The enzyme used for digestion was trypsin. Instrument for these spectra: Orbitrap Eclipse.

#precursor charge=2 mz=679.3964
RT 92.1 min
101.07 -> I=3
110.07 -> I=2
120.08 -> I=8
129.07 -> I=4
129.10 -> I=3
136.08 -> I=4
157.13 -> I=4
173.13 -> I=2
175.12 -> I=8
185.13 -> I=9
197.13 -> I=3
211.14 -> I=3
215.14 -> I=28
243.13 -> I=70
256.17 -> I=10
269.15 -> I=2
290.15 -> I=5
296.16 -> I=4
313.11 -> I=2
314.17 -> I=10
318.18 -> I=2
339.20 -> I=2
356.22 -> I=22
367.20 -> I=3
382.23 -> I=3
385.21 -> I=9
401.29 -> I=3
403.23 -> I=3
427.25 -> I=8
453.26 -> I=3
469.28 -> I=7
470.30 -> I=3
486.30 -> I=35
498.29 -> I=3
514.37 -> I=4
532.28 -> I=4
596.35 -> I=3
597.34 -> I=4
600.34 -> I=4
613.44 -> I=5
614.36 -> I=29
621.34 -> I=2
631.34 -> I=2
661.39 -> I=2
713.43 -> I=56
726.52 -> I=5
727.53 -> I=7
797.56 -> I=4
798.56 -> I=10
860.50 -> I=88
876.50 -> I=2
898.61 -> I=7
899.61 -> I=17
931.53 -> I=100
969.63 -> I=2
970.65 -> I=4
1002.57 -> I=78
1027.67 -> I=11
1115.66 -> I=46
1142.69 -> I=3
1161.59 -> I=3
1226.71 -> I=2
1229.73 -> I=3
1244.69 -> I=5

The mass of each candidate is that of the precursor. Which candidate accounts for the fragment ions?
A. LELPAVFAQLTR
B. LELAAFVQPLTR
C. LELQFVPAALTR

Choose B, LELAAFVQPLTR.

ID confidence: 0.99
Peaks accounted for:
  101.07 imm Q
  120.08 imm F
  157.13 internal LA-CO
  175.12 y1
  185.13 internal LA
  211.14 internal PL
  215.14 a2
  243.13 b2
  256.17 internal LAA
  290.15 internal AAF
  296.16 internal ELA-H2O
  314.17 internal ELA
  318.18 internal AFV
  339.20 internal QPL
  356.22 b3
  385.21 internal ELAA
  403.23 internal LAAF
  427.25 b4
  469.28 y4-NH3
  470.30 a5
  486.30 y4
  498.29 b5
  596.35 y5-H2O
  597.34 y5-NH3
  614.36 y5
  713.43 y6
  860.50 y7
  931.53 y8
  1002.57 y9
  1115.66 y10
  1244.69 y11
Probably co-isolated: GASDGATALVLLIR [z=2] - b2 129.07, y4 514.37, y5 613.44, y6 726.52, y7 797.56, y8 898.61